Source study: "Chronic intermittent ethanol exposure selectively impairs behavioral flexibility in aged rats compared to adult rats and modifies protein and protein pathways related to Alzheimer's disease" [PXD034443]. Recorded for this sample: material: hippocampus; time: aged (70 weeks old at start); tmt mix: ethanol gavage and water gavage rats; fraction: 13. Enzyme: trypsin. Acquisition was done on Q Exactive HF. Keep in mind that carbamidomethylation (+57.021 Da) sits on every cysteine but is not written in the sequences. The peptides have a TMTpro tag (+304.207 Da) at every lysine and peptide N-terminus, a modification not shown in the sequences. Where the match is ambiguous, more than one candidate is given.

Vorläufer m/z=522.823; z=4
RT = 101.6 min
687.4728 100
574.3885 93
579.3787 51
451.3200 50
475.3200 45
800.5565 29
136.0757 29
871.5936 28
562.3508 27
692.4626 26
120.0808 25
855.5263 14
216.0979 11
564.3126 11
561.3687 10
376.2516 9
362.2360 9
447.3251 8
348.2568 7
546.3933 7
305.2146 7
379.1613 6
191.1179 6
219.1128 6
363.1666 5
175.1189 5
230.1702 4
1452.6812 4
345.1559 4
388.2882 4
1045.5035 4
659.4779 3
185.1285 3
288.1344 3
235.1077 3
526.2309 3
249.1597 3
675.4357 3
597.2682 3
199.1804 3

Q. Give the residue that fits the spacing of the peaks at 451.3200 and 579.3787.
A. Subtraction gives 128.0587, which matches the residue mass of glutamine (Q) (128.0586).

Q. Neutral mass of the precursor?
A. First m/z − 1.00728, then × 4: 2087.263 Da.

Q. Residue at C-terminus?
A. It is lysine (K).

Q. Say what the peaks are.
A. imm F = 120.0808 | imm Y = 136.0757 | IA internal = 185.1285 | AF-CO internal = 191.1179 | SQ internal = 216.0979 | AF internal = 219.1128 | FS internal = 235.1077 | tag ion = 305.2146 | FSQ-H2O internal = 345.1559 | b1 = 362.2360 | FSQ internal = 363.1666 | SQY internal = 379.1613 | a2 = 447.3251 | y1 = 451.3200 | b2 = 475.3200 | FSQY internal = 526.2309 | a3 = 546.3933 | y2-H2O = 561.3687 | y2-NH3 = 562.3508 | b3 = 574.3885 | y2 = 579.3787 | a4 = 659.4779 | y3-NH3 = 675.4357 | b4 = 687.4728 | y3 = 692.4626 | b5 = 800.5565 | y4 = 855.5263 | b6 = 871.5936

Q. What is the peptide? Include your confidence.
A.
1) GLVLIAFSQYLQK	high

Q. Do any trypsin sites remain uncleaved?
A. None.

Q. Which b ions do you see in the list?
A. b1, b2, b3, b4, b5 and b6.